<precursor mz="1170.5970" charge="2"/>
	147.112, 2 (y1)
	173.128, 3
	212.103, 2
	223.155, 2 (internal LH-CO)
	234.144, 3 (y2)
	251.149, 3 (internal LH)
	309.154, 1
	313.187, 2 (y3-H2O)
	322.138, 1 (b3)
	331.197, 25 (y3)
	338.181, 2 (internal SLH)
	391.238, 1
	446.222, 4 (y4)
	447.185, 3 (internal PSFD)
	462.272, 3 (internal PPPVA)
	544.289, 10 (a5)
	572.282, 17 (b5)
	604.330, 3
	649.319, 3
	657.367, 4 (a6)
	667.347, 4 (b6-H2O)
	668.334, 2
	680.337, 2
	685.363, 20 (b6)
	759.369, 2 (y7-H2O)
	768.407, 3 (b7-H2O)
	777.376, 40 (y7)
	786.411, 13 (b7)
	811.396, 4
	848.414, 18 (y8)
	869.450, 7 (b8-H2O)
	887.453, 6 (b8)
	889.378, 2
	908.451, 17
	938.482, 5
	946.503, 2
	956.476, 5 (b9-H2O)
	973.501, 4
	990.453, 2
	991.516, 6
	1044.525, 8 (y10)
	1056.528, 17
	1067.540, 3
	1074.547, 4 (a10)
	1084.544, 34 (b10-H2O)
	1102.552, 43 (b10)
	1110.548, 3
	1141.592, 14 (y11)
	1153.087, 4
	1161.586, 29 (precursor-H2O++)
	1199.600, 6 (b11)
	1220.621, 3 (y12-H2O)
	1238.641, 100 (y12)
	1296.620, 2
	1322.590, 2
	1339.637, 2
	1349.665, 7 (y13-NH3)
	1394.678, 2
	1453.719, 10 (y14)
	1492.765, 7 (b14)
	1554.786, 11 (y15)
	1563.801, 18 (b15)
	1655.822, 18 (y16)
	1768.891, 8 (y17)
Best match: SFSLHLTTSQPPPVAPSFDPSK
How sure: 99%
Close rivals: none
Formula: C107H162N26O33; Monoisotopic mass: 2339.1798 Da; Error: -0.1 ppm; Share of listed intensity explained: 84%; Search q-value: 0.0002; Measured neutral mass: 2339.179 Da

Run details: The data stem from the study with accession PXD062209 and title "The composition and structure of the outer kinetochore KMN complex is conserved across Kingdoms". Sample species: Arabidopsis thaliana. Recorded for this sample: material: cell suspension culture; extract: GSrhino affinity purification, on-bead digest. The enzyme used for digestion was trypsin. MS used: Q Exactive.